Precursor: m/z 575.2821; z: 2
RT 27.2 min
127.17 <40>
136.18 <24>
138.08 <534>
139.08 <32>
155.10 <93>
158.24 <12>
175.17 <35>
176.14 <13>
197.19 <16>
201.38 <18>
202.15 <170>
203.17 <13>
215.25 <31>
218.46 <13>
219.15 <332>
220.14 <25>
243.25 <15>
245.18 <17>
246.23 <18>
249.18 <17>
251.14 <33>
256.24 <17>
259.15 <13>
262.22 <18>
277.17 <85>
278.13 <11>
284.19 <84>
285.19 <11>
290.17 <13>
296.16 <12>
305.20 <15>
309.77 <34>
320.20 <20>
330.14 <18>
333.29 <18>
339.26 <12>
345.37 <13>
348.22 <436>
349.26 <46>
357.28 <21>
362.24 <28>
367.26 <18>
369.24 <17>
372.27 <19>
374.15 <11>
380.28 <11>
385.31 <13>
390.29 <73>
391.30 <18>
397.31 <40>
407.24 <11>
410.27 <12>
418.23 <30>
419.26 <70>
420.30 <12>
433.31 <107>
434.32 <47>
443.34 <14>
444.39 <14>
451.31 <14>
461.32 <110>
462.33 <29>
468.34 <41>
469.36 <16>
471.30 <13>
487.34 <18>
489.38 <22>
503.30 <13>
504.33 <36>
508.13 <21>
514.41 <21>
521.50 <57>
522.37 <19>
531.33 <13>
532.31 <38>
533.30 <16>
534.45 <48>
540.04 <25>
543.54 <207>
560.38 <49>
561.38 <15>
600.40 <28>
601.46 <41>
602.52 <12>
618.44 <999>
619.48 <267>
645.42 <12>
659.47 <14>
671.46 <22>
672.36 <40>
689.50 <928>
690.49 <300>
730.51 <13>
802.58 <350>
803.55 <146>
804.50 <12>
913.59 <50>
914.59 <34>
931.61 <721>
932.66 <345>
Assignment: AM[Oxidation]EIAPSTASR [almost certain, 99%]
Modified residues: oxidation on M2
Chemical formula: C46H80N14O18S
Monoisotopic mass: 1148.5496 Da
Mass error: +0.1 ppm
Intensity explained: 70%
Cleavages seen: 8 of 10
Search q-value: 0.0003
Order not fixed by the main ion series: T8-S10
Fragment ions:
175.17: y(1)
202.15: b(2)-NH3
219.15: b(2)
309.77: y(6)²⁺
348.22: b(3)
433.31: a(4)
434.32: y(4)
461.32: b(4)
462.33: b(4) 13C
514.41: b(5)-H2O
521.50: y(5)
522.37: y(5) 13C
532.31: b(5)
533.30: b(5) 13C
540.04: y(10)²⁺
600.40: y(6)-H2O
618.44: y(6)
619.48: y(6) 13C
671.46: y(7)-H2O
672.36: y(7)-NH3
689.50: y(7)
690.49: y(7) 13C
802.58: y(8)
803.55: y(8) 13C
913.59: y(9)-H2O
931.61: y(9)
932.66: y(9) 13C

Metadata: Proteins were subjected to digestion with trypsin. The mass spectrometer used was Orbitrap Fusion, with HCD as the fragmentation method. The fragment scans are low resolution (about ±0.5 m/z).